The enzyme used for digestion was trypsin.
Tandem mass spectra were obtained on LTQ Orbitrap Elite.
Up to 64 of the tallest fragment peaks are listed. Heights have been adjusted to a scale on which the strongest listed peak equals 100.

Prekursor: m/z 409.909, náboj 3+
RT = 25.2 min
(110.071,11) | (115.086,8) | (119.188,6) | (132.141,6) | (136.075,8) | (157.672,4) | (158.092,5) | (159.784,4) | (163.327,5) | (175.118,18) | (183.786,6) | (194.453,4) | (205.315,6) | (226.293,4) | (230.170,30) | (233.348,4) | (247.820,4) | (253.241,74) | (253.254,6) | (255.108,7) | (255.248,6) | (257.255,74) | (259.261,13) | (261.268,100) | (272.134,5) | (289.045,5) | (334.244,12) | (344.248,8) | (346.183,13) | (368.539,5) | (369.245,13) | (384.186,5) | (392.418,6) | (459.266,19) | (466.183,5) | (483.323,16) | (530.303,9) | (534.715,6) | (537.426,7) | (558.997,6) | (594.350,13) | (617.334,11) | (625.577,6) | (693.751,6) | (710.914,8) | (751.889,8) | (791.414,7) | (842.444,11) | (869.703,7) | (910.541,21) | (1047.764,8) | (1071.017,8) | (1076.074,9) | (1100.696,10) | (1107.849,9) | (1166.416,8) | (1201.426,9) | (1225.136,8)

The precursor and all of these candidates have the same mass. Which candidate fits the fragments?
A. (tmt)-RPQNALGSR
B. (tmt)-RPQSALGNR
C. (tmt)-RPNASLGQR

B, i.e. (tmt)-RPQSALGNR. Ion types: b and y; matched: 4 for A, 7 for B and 3 for C.

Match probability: 99%
Ions assigned:
175.118: y_1
346.183: y_3
459.266: y_4
530.303: y_5
617.334: y_6
842.444: y_8
483.323: b_2
158.092: y_1-NH3
272.134: y_2-NH3
594.350: b_3-NH3
230.170: cleaved tag